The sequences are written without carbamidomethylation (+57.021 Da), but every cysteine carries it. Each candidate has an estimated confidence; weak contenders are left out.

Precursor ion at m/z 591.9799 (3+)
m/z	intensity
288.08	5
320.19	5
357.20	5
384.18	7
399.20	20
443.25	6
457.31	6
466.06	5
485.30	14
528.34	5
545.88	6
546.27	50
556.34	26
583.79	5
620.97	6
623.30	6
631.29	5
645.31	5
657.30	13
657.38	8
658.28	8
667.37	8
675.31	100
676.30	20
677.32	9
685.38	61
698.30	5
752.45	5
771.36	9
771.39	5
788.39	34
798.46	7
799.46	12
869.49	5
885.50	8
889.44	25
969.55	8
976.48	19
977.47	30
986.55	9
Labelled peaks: 399.20 (y3 +SHR) | 546.27 (y4 +F) | 675.31 (y5 +E) | 788.39 (y6 +I) | 889.44 (y7 +T) | 976.48 (y8 +S) | 645.31 (y11^2 +AEL) | 485.30 (b5) | 556.34 (b6 +A) | 685.38 (b7 +E) | 798.46 (b8 +L) | 885.50 (b9 +S) | 443.25 (b9^2) | 986.55 (b10 +T) | 657.30 (y5-H2O) | 658.28 (y5-NH3) | 771.36 (y6-NH3) | 667.37 (b7-H2O) | 457.31 (a5) | 528.34 (a6)
Peptide candidates: {"KGSLVAELSTIEFSHR": 0.99}
Calculated monoisotopic mass: 1772.9421 Da | Precursor error: -13.6 ppm | Share of listed intensity explained: 73% | Cleavages seen: 9 of 15 | Order not fixed by the main ion series: K1-V5, S14-R16

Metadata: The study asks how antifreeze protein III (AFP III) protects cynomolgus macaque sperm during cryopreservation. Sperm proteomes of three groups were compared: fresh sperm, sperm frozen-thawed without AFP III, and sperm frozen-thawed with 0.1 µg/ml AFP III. Conditions of this sample: organism: Macaca fascicularis; material: sperm. Peptides were generated by digestion with trypsin. The peptides were measured on timsTOF Pro.